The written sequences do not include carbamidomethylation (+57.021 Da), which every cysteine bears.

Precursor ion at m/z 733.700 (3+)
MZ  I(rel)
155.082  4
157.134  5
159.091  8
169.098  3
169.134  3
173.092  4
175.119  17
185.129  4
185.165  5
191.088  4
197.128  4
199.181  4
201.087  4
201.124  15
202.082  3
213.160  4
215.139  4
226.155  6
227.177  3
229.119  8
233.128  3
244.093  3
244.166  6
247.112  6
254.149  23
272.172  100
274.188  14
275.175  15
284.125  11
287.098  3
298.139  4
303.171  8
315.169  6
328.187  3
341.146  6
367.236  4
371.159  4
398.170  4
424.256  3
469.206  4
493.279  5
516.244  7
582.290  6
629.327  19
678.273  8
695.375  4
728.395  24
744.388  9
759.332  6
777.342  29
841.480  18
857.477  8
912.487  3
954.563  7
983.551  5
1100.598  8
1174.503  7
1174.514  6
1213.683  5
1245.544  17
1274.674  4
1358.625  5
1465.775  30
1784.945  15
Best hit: SPDASGYVPGEGGALLVLEDPR 99%
Formula: C96H151N25O34
Calculated monoisotopic mass: 2198.0855 Da
Backbone bonds with an ion: 11 of 21
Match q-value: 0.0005
Protein's organism: Streptomyces rimosus
Neutral mass: 2198.078 Da
Assigned peaks: 272.172 y2, 777.342 b8, 728.395 y6, 254.149 internal-VPG, 629.327 y5, 841.480 y7, 175.119 y1, 1245.544 b14, 284.125 internal-PDA, 678.273 b7, 1174.503 b13, 516.244 y4, 954.563 y8, 341.146 internal-PGEG, 759.332 b8-H2O, 315.169 y5++, 185.165 internal-LV-CO, 157.134 internal-AL-CO, 1358.625 b15, 371.159 b4, 469.206 internal-PGEGGA, 199.181 internal-LL-CO, 398.170 internal-PGEGG, 213.160 internal-LV, 197.128 internal-VP, 155.082 internal-PG, 185.129 internal-AL, 169.134 internal-VP-CO, 227.177 internal-LL, 244.093 internal-GEG

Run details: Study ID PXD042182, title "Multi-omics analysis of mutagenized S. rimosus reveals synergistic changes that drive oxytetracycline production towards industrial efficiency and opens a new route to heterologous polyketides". The sample material stems from Streptomyces rimosus subsp. rimosus. The sample: material: cells. Digestion enzyme: trypsin. Which instrument? Q Exactive HF. Note that fragments of known charge are reported as if singly charged.